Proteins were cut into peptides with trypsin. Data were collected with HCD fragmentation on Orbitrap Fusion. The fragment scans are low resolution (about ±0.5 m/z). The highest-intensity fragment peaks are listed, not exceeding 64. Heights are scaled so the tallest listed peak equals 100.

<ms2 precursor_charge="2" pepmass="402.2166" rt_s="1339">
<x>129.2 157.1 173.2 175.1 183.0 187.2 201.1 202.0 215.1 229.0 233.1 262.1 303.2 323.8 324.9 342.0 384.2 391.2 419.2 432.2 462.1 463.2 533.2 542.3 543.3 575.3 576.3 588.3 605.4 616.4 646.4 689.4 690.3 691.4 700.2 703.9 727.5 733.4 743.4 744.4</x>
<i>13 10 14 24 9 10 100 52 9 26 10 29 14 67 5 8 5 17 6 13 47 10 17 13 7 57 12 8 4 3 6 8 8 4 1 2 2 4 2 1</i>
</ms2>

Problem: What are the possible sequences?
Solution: DLLAESR
Match probability: 0.98

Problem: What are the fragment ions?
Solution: 201.1: a2, 575.3: y5, 462.1: y4, 262.1: y2, 229.0: b2, 175.1: y1, 391.2: y3, 542.3: b5, 576.3: y5 iso1, 463.2: y4 iso1, 157.1: y1-H2O, 342.0: b3

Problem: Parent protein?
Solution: Semaphorin-3D (Sema3d, Q8BH34), residues 704 to 710.